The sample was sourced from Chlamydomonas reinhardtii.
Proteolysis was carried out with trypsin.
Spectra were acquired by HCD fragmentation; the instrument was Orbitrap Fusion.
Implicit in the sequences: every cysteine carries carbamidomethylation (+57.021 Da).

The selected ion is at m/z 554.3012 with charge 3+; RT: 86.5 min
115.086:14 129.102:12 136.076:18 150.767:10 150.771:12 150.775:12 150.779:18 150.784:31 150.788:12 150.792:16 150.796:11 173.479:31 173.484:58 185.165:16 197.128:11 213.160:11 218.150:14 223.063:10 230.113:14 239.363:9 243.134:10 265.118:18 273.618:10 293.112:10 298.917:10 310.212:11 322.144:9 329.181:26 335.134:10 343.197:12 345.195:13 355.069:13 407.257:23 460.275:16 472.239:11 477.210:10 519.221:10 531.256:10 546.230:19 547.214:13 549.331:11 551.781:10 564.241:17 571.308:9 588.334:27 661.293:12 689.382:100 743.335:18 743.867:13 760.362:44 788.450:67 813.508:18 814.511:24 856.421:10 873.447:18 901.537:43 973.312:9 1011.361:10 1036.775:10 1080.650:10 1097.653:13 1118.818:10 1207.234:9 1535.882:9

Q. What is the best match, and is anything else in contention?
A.
#1 AAGNYSPVLVTQLEAK (99%)

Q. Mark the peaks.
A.
ion	m/z
y6	689.382
y7	788.450
b8	760.362
y8	901.537
y5	588.334
y3-H2O	329.181
b6-H2O	546.230
b8-NH3	743.335
imm(Y)	136.076
b9	873.447
b6	564.241
y4	460.275
VL-CO internal	185.165
a2	115.086
TQ internal	230.113
y2	218.150
y10	1097.653
b6-NH3	547.214
y6 2+	345.195
y1-H2O	129.102
TQL internal	343.197
b7	661.293
TQLE internal	472.239
PV internal	197.128
VL internal	213.160
y10 2+	549.331
PVL internal	310.212
b9-NH3	856.421
LE internal	243.134
GNY internal	335.134
b5	477.210
y5-NH3	571.308

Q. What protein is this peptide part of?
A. Branched-chain-amino-acid aminotransferase (CHLRE_05g245900v5, A0A2K3DS60), residues 242 to 257.

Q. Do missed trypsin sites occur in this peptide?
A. Missed cleavages: none.

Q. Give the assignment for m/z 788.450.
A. Ion y7 is the peak at m/z 788.450: the last 7 residues (VTQLEAK), charge 1+.